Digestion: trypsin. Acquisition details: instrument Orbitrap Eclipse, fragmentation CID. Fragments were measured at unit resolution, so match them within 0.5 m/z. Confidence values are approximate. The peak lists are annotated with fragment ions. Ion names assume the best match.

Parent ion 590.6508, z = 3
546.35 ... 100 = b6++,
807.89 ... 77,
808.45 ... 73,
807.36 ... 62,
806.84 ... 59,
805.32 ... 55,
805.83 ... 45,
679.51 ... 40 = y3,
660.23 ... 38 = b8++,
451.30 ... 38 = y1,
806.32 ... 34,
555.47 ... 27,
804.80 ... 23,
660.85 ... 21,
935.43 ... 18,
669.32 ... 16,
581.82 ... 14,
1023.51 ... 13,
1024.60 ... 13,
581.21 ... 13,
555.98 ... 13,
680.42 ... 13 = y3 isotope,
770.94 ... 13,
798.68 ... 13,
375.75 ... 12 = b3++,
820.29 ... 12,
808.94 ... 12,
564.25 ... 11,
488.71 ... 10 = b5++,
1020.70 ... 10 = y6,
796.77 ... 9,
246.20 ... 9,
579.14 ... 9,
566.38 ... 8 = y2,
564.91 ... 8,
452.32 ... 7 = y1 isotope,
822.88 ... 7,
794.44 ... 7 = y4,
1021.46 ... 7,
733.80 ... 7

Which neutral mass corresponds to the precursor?
By the relation M = (m/z − 1.00728) × 3, M is 1768.931 Da.

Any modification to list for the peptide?
The answer is yes: a TMTpro tag on the N-terminus, carbamidomethylation on C1 and a TMTpro tag on K9.

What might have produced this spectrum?
#1 [TMTpro]-C[Carbamidomethyl]ERPEDLDK[TMTpro] [99%]